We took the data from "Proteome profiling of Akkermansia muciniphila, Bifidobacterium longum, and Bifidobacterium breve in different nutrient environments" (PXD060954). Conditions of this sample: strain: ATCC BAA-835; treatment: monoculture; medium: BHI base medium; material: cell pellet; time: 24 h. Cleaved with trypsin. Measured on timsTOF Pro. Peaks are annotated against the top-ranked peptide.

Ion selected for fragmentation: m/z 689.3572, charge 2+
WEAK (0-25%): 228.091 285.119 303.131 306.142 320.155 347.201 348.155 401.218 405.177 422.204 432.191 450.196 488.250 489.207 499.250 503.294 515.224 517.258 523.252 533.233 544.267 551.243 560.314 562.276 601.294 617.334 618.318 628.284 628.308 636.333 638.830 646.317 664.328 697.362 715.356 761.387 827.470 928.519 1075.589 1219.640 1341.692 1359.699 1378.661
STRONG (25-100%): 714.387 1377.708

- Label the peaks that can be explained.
  y3 at 347.201, y5 at 503.294, y6 at 560.314, y7 at 617.334, y8 at 714.387, y9 at 827.470, y10 at 928.519, y11 at 1075.589, y13 at 1219.640, y14(2+) at 638.830, b4 at 303.131, b5 at 450.196, b6 at 551.243, b7 at 664.328, b8 at 761.387, y8-NH3 at 697.362, b4-H2O at 285.119, b5-H2O at 432.191, b6-H2O at 533.233, b7-H2O at 646.317, a5 at 422.204, a6 at 523.252, a7 at 636.333, precursor at 1377.708, int(GFT) at 306.142

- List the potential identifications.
  TGSGFTLPGGGVTAR, 0.99

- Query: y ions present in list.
  y3, y5, y6, y7, y8, y9, y10, y11, y13 and y14.

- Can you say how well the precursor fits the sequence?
  Calculated m/z 689.3597 implies an error of -3.6 ppm.